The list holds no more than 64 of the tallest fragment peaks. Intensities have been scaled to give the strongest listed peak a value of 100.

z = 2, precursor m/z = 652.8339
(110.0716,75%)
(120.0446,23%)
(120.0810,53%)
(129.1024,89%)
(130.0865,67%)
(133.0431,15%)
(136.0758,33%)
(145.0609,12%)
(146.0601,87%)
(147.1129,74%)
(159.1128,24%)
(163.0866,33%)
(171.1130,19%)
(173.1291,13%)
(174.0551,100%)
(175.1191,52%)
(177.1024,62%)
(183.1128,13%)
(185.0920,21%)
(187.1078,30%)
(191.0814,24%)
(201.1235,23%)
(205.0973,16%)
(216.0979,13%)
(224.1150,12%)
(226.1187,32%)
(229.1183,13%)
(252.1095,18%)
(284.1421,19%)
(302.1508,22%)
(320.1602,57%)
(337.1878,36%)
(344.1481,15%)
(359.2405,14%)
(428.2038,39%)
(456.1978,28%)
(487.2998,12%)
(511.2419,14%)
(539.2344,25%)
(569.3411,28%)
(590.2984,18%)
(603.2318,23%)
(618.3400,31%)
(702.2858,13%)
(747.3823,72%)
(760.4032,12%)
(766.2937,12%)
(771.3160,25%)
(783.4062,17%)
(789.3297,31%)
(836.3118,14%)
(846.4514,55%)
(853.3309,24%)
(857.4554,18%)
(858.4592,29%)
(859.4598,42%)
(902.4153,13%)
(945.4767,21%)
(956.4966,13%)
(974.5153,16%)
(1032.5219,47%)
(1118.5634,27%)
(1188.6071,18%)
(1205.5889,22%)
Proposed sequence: VSGSQVEMQALR
Certainty: very strong, 99%
Error: -1.7 ppm
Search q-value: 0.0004
Matched peaks: y6 at 747.38; y7 at 846.45; y1 at 175.12; b3-H2O at 226.12; y5 at 618.34; b2 at 187.11; y10 at 1118.56; a2 at 159.11; y11 at 1205.59; y8 at 974.52; y3 at 359.24; y8-H2O at 956.50; y4 at 487.30

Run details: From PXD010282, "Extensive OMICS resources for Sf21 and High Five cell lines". Species listed for the study: Spodoptera frugiperda and Trichoplusia ni. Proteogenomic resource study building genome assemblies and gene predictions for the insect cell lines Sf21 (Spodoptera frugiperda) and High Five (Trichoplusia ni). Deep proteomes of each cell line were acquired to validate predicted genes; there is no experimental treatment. The sample: strain: Sf21; material: cells; extract: tryptic peptides, high pH reversed-phase prefractionated; method: MaxQuant Andromeda peak list, HCD FTMS. The digesting enzyme was trypsin. The software merged each recognised isotope cluster into one peak at charge 1.